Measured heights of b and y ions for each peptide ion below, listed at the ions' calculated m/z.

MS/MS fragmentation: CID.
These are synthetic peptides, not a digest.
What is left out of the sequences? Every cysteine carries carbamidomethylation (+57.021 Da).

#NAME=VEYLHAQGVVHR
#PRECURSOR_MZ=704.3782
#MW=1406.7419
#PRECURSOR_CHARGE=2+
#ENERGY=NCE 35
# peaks
(229.118,79) b2,
(312.178,102) y2,
(392.182,216) b3,
(411.246,216) y3,
(421.214,11) b7^2,
(452.249,454) y8^2,
(505.266,57) b4,
(508.791,238) y9^2,
(510.315,91) y4,
(567.336,409) y5,
(590.323,931) y10^2,
(617.322,23) b11^2,
(642.325,307) b5,
(654.844,272) y11^2,
(695.395,647) y6,
(713.362,159) b6,
(766.432,999) y7,
(841.420,204) b7,
(898.442,57) b8,
(903.491,863) y8,
(997.510,227) b9,
(1016.575,114) y9,
(1096.579,193) b10,
(1179.638,57) y10,
(1233.637,829) b11
$$$$

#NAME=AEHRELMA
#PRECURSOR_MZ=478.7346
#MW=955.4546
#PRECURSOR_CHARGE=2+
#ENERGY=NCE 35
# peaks
(201.087,20) b2,
(221.095,100) y2,
(334.180,60) y3,
(338.146,30) b3,
(368.690,470) b6^2,
(378.695,569) y6^2,
(434.211,999) b7^2,
(443.216,90) y7^2,
(463.222,20) y4,
(494.247,30) b4,
(619.323,80) y5,
(623.290,40) b5,
(736.374,270) b6,
(756.382,90) y6,
(867.414,10) b7
$$$$

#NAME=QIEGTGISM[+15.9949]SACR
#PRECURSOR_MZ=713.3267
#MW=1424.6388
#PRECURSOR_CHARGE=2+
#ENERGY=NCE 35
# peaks
(242.150,62) b2,
(335.150,83) y2,
(371.193,62) b3,
(406.187,62) y3,
(420.689,21) y7^2,
(428.214,62) b4,
(449.199,21) y8^2,
(493.219,250) y4,
(499.723,62) y9^2,
(528.234,208) y10^2,
(529.262,125) b5,
(586.283,62) b6,
(592.755,250) y11^2,
(640.254,312) y5,
(649.297,291) y12^2,
(699.367,166) b7,
(727.286,999) y6,
(786.399,21) b8,
(840.370,166) y7,
(897.392,562) y8,
(998.439,125) y9,
(1055.461,250) y10,
(1091.504,21) b11,
(1184.503,312) y11,
(1251.534,42) b12
$$$$

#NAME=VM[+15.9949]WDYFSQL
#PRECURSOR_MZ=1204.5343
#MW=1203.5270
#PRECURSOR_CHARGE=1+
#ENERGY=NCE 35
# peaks
(548.217,60) b4,
(657.324,80) y5,
(711.281,130) b5,
(772.351,30) y6,
(858.349,579) b6,
(945.381,220) b7,
(958.430,230) y7,
(1073.440,999) b8,
(1105.466,70) y8
$$$$

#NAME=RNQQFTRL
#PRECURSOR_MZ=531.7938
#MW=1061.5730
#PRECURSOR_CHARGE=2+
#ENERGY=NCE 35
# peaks
(271.151,749) b2,
(388.196,250) b6^2,
(399.210,250) b3,
(453.743,500) y7^2,
(674.337,999) b5,
(775.385,749) b6,
(792.436,500) y6,
(906.479,749) y7
$$$$

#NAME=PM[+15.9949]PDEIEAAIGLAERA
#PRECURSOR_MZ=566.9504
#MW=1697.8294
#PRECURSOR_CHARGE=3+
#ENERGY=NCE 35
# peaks
(246.156,118) y2,
(365.216,118) y7^2,
(375.199,588) y3,
(436.253,59) y9^2,
(446.236,646) y4,
(500.775,235) y10^2,
(557.317,646) y11^2,
(559.320,235) y5,
(616.341,999) y6,
(699.302,118) b6,
(727.878,59) y14^2,
(729.425,235) y7,
(800.462,588) y8,
(801.396,118) y15^2,
(805.398,470) b15^2,
(828.344,59) b7,
(899.382,59) b8,
(970.419,470) b9,
(1140.524,59) b11
$$$$

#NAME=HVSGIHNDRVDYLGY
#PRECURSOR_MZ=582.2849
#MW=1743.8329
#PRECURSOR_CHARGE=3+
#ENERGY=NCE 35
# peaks
(182.081,50) y1,
(237.135,30) b2,
(239.103,110) y2,
(316.169,30) b6^2,
(352.187,10) y3,
(373.191,20) b7^2,
(430.704,20) b8^2,
(494.272,30) b5,
(508.755,20) b9^2,
(515.250,30) y4,
(558.289,20) b10^2,
(615.802,120) b11^2,
(626.291,20) y10^2,
(682.833,20) y11^2,
(697.334,509) b12^2,
(745.374,70) b7,
(753.876,999) b13^2,
(754.860,180) y13^2,
(782.387,400) b14^2,
(804.394,70) y14^2,
(1114.516,20) y9,
(1115.570,10) b10
$$$$